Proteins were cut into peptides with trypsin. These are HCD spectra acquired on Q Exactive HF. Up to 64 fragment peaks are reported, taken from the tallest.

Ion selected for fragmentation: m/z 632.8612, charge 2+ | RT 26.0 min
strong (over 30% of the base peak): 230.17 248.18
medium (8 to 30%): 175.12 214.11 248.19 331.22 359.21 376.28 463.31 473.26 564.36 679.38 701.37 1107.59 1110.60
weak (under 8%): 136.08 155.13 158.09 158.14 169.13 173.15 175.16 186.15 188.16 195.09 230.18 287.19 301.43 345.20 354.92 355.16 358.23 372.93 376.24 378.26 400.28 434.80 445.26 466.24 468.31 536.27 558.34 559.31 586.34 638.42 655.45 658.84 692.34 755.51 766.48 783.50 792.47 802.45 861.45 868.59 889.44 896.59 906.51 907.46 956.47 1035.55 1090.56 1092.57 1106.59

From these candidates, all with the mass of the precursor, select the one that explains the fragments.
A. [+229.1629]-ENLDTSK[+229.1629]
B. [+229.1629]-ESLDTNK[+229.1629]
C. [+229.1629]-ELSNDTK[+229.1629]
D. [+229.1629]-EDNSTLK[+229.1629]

A.

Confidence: 99%
Fragment matches:
230.17: intact tag
701.37: b4
359.21: b1
564.36: y3
376.28: y1
473.26: b2
331.22: a1
463.31: y2
679.38: y4
906.51: y6
558.34: a3
586.34: b3
445.26: a2
792.47: y5
889.44: b6
861.45: a6